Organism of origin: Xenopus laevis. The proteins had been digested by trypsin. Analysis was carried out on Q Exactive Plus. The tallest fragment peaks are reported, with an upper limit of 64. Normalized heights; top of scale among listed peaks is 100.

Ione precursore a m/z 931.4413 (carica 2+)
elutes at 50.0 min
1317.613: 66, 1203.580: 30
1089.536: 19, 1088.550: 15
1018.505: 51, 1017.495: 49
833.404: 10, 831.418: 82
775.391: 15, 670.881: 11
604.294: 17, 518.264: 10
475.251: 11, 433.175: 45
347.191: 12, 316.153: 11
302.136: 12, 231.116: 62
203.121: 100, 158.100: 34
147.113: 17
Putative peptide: MVSDINNAWGGLEQAEK
Confidence in the match: 99%
Chemical formula: C79H124N22O28S
Precursor mass error: +0.2 ppm
Share of listed intensity explained: 68%
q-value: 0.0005
Labelled peaks:
- y1+, 147.113
- y3+, 347.191
- y4+, 475.251
- y5+, 604.294
- y8+, 831.418
- y9+, 1017.495
- b2+, 231.116
- b4+, 433.175
- a2+, 203.121
- int(VSD), 302.136
- y9+ M+1, 1018.505